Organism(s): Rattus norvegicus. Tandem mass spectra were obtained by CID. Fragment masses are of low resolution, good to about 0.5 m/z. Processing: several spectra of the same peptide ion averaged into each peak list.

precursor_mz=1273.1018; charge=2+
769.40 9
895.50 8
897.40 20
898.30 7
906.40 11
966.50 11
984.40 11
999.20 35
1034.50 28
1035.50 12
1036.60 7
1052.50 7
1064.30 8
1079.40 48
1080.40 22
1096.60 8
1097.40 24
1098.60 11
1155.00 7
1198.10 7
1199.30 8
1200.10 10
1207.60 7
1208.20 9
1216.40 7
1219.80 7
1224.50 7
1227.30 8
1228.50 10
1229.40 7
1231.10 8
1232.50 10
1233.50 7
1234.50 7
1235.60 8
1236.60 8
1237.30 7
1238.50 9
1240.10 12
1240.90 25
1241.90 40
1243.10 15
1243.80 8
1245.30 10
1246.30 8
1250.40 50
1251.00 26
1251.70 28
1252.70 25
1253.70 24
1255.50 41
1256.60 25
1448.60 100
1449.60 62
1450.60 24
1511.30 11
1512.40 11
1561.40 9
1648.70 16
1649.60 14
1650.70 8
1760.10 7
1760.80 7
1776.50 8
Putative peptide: Q[Gln->pyro-Glu]YQASAHQSIPAMDQLSTWLMR - fairly high
Calculated mass: 2544.1890 Da
Intensity explained: 34%
Cleavages seen: 5 of 21
From protein: Acyl-CoA dehydrogenase family member 11 (Acad11, B3DMA2)
Ion assignments:
y12+ 1448.60
y12+ M+1 1449.60
b10-H2O+ 1079.40
y8+ 1034.50
b10+ 1097.40
b8+ 897.40
y14+ 1648.70
y14+ M+1 1649.60
y8+ M+1 1035.50
b10+ M+1 1098.60
b9+ 984.40
y7+ 906.40
b8+ M+1 898.30